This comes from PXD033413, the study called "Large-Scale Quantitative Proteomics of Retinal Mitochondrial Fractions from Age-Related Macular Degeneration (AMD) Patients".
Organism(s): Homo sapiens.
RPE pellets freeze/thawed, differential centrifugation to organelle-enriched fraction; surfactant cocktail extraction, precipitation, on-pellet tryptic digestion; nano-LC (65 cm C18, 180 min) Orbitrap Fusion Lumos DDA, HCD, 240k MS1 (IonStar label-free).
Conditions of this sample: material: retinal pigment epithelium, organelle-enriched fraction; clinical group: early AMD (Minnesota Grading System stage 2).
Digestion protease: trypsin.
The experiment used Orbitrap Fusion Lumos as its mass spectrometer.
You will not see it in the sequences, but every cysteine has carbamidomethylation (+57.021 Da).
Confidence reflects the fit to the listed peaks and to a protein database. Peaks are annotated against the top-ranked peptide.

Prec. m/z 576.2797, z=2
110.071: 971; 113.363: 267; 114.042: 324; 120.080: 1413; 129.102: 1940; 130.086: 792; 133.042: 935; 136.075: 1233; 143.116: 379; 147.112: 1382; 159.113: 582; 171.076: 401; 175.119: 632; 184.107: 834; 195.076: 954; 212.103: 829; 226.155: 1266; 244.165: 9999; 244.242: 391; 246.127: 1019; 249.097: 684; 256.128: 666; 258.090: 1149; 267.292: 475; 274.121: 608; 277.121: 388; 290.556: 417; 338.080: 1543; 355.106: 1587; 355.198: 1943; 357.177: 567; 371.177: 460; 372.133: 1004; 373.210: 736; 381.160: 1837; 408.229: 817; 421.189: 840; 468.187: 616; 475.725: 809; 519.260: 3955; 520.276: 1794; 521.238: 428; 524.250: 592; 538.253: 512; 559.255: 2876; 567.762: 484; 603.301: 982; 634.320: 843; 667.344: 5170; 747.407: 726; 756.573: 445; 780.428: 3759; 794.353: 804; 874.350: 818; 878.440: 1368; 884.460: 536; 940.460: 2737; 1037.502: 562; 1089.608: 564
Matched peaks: 244.17 = y2 | 667.34 = y5 | 519.26 = y8 2+ | 780.43 = y6 | 940.46 = y7 | 355.20 = y3-H2O | 129.10 = y1-H2O | 520.28 = y4 | 355.11 = b3-NH3 | 120.08 = imm(F) | 147.11 = y1 | 226.16 = y2-H2O | 258.09 = int(PC) | 246.13 = int(CI-CO) | 372.13 = b3 | 195.08 = b2-NH3 | 133.04 = imm(C(cam)) | 421.19 = int(CIF) | 184.11 = a2 | 212.10 = b2 | 408.23 = int(IFF) | 794.35 = int(PCIFFE) | 130.09 = y1-NH3 | 373.21 = y3 | 468.19 = b4-NH3 | 274.12 = int(CI) | 1037.50 = y8 | 567.76 = p-NH3 2+ | 371.18 = int(PCI) | 521.24 = int(FFEP) | 277.12 = int(FE)
Interpretation: NPCIFFEPK - almost certain, 99%
Elemental formula: C54H78N12O14S
Monoisotopic mass: 1150.5481 Da
Precursor mass error: -2.8 ppm
Share of listed intensity explained: 70%
Bond coverage: 8 of 8
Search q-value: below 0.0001
Source protein: 2-oxoisovalerate dehydrogenase subunit beta, mitochondrial (BCKDHB, P21953)
Protein positions: 233-241
Neutral mass: 1150.545 Da